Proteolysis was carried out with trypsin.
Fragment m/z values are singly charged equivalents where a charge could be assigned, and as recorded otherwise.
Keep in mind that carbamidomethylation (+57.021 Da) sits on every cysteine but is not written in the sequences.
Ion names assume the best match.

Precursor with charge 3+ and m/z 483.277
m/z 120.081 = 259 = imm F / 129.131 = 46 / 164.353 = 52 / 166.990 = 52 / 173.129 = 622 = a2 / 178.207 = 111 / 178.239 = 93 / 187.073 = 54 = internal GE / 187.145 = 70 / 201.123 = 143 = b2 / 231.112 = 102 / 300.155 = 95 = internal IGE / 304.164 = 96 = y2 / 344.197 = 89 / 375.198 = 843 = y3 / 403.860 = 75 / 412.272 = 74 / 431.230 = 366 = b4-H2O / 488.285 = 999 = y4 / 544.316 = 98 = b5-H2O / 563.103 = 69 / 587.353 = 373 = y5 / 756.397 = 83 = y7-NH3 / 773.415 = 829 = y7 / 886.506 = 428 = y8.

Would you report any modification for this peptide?
No, none to report.

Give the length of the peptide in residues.
13 residues.

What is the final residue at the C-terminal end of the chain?
Arginine, symbol R.

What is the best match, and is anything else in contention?
SLFTIIGEVIAER, 0.99

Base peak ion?
The signal at m/z 488.285 corresponds to y4, namely the last 4 residues (IAER), charge 1+.

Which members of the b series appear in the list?
b2.

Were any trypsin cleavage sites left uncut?
It has none.